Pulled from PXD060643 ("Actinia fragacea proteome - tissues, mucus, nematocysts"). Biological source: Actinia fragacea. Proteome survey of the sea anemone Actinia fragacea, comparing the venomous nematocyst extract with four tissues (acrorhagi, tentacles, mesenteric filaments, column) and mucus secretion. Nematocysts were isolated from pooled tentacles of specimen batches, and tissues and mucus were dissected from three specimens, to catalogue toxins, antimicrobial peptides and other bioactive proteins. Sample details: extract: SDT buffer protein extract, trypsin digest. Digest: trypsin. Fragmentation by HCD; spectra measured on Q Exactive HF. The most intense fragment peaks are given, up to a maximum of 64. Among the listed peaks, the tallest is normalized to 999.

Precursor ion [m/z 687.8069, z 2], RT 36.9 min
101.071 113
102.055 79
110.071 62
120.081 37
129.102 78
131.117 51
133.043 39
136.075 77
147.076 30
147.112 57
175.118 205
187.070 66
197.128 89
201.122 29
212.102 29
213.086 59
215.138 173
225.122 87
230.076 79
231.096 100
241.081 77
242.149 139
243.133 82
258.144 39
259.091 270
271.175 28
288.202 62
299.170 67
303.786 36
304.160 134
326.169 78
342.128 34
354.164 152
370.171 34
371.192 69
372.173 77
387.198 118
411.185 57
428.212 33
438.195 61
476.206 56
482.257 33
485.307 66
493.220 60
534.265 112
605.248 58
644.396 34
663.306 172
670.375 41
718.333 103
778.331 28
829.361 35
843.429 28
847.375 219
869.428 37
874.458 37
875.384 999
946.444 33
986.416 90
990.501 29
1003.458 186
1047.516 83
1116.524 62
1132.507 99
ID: Q[Deamidated]ELQPDEFPDR (confidence 0.90)
PTMs: deamidation on Q1
Formula: C59H87N15O23
Calculated mass: 1373.6099 Da
Error: -7.8 ppm
Bond coverage: 8 of 10
Protein match: Microtubule-associated protein futsch-like (LOC116298974, A0A6P8ICI1)
Position in protein: 38-48
Observed mass: 1373.599 Da
Fragment matches:
101.071 immonium Q
102.055 a1
120.081 immonium F
175.118 y1
213.086 PD internal
215.138 EL-CO internal
225.122 EL-H2O internal
231.096 a2
241.081 b2-H2O
242.149 LQ internal
243.133 EL internal
259.091 b2
342.128 PDE internal
354.164 b3-H2O
370.171 y3-NH3
371.192 ELQ internal
372.173 b3
387.198 y3
438.195 y7++
493.220 y8-H2O++
534.265 y4
663.306 y5
778.331 y6
875.384 y7
986.416 y8-NH3
1116.524 y9